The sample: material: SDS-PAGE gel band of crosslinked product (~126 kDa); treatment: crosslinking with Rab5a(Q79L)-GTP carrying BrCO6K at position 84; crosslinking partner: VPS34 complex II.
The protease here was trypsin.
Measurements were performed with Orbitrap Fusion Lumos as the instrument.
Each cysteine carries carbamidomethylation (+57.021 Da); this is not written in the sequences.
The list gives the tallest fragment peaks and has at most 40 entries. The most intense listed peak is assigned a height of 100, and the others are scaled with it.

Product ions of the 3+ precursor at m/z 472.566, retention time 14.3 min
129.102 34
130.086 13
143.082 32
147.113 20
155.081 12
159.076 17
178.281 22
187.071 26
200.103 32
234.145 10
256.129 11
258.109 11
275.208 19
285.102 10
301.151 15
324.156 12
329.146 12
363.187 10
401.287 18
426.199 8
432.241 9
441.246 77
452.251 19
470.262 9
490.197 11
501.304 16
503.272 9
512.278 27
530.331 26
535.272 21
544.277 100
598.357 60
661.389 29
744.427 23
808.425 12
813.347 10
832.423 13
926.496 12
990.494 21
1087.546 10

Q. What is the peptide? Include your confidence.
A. AAGEPGTSM[+15.9949]PPEKK
Confidence: 0.99

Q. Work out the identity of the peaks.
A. 129.102 y1-H2O | 130.086 y1-NH3 | 143.082 b2 | 147.113 y1 | 155.081 int PG | 159.076 int GT | 187.071 int GE | 200.103 b3 | 256.129 int PGT | 258.109 int AGE | 275.208 y2 | 301.151 a4 | 324.156 int PPE | 329.146 b4 | 426.199 b5 | 452.251 int PPEK | 490.197 int PGTSM[+15.9949] | 501.304 y4 | 512.278 y10-CH4SO²⁺ | 535.272 y10-H2O²⁺ | 544.277 y10²⁺ | 598.357 y5 | 832.423 y7 | 926.496 y9-CH4SO | 990.494 y9 | 1087.546 y10

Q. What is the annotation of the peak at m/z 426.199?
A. m/z: 426.199 | Ion: b5 | Description: the first 5 residues (AAGEP), charge 1+

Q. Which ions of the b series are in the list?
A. b2, b3, b4 and b5.

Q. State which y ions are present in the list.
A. y1, y2, y4, y5, y7, y9 and y10.

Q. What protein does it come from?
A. E3 ubiquitin-protein ligase BRE1A (RNF20, Q5VTR2), residues 9 to 22.